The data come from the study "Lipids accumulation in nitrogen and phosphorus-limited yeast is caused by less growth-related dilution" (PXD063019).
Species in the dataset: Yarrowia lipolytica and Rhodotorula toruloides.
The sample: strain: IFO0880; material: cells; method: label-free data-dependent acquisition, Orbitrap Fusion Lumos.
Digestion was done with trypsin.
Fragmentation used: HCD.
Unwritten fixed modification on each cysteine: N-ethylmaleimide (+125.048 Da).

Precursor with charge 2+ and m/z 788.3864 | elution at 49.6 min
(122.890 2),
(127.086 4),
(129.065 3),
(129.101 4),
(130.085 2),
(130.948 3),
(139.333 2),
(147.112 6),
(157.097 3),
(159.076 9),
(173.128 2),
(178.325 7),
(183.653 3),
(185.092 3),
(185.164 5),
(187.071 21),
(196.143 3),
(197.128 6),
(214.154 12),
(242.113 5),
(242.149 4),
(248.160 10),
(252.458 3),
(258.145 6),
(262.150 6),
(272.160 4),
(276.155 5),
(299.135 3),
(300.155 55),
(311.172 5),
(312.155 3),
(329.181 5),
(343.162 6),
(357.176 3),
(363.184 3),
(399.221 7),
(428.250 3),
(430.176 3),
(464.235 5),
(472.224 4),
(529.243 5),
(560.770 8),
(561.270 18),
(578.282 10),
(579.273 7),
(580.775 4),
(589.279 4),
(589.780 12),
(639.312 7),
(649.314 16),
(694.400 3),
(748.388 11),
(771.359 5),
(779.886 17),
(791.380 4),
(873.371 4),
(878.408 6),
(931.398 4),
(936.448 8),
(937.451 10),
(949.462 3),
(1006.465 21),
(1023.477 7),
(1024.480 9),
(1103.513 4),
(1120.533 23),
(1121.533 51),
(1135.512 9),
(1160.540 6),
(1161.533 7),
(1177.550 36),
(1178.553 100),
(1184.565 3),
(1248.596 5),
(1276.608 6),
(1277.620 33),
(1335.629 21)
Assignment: DAIVGPSGMVANTDTK [99%]
Modifications: none | Theoretical neutral mass: 1574.7610 Da | Neutral mass: 1574.758 Da | Order taken from the database: D1-A2, G8-M9
Fragment annotation: 300.16 = b3; 1177.55 = y12; 1120.53 = y11; 187.07 = b2; 1006.47 = y10-NH3; 779.89 = prec-NH3++; 649.31 = y6; 748.39 = y7; 578.28 = y5; 248.16 = y2; 159.08 = a2; 936.45 = y9; 560.77 = y11++; 399.22 = b4; 1023.48 = y10; 1161.53 = y12-NH3 isotope; 147.11 = y1; 1160.54 = y12-NH3; 1276.61 = y13; 242.11 = int GPS; 464.24 = y4; 1103.51 = y11-NH3; 580.78 = y12-NH3++; 472.22 = int PSGMV; 272.16 = a3; 129.10 = y1-H2O; 589.28 = y12++; 185.09 = int PS; 299.14 = int GPSG; 363.18 = y3; 157.10 = int VG; 130.09 = y1-NH3
Looks chimeric with: QISLEGASSAEEVEK, charge 2, m/z 788.89; its peaks: 242.15 = b2; 276.16 = y2; 329.18 = b3; 791.38 = y7; 878.41 = y8; 1135.51 = y11; 1248.60 = y12; 1335.63 = y13